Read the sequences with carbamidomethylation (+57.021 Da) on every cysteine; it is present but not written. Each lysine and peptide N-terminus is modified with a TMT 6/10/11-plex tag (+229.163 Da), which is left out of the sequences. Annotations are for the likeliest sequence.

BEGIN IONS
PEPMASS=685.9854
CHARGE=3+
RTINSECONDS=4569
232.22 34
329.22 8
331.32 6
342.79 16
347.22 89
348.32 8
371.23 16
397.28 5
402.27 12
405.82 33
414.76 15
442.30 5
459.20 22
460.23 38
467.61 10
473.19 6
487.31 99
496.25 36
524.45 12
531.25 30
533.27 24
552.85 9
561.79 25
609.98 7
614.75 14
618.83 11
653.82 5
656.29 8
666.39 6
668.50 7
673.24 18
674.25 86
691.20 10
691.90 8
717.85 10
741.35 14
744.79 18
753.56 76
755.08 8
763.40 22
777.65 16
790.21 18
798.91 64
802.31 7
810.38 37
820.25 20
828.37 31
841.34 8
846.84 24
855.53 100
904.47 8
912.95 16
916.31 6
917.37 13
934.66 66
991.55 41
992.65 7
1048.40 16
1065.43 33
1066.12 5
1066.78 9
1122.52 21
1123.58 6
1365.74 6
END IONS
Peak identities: y2 = 232.22; y3 = 347.22; y4 = 460.23; y5 = 531.25; y6 = 691.20; y7 = 820.25; y8 = 934.66; y8²⁺ = 467.61; y9 = 1065.43; y9²⁺ = 533.27; y10²⁺ = 614.75; b1 = 331.32; b2 = 402.27; b3 = 459.20; b5²⁺ = 342.79; b6 = 741.35; b6²⁺ = 371.23; b7²⁺ = 414.76; b8 = 991.55; b8²⁺ = 496.25; b9 = 1122.52; b9²⁺ = 561.79; b10²⁺ = 618.83; b11 = 1365.74; b12²⁺ = 763.40; b13²⁺ = 798.91; b14²⁺ = 855.53; b15²⁺ = 912.95; y3-H2O = 329.22; y6-H2O = 673.24; y7-H2O = 802.31; y8-H2O = 916.31; y8-NH3 = 917.37; y9-NH3 = 1048.40; b5-H2O = 666.39; b7-H2O = 810.38; b8-H2O²⁺ = 487.31; b9-H2O²⁺ = 552.85; b10-H2O²⁺ = 609.98; a5 = 656.29; b11-H2O²⁺ or y6-NH3 = 674.25; b8+i = 992.65; b9+i = 1123.58
Best match: TAGPQGSYMNECAIDGR (0.99)
Chemical formula: C81[13C]4H135N24[15N]O30S2 | Calculated mass: 2054.9353 Da | Matched intensity: 78% | Backbone bonds with an ion: 14 of 16 | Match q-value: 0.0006 | Source protein: Phosphoglucomutase (PAPYR_2084, A0ABQ8UQT0) | Stretches of unproven order: P4-Q5, G16-R17

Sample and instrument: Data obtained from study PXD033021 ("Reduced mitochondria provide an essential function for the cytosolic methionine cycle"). Sample origin: Paratrimastix pyriformis. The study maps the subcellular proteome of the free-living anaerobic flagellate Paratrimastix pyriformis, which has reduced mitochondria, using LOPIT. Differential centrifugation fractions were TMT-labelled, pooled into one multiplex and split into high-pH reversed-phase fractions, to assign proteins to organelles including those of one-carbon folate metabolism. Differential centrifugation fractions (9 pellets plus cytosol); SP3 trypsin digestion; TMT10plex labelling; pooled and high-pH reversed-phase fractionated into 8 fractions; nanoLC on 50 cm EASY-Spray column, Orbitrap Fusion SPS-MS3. The sample: material: cells; tmt channels: differential centrifugation subcellular fractions (LOPIT). Peptides were produced with trypsin as the protease. MS instrument: Orbitrap Fusion | fragmentation: CID. The fragment scans are low resolution (about ±0.5 m/z).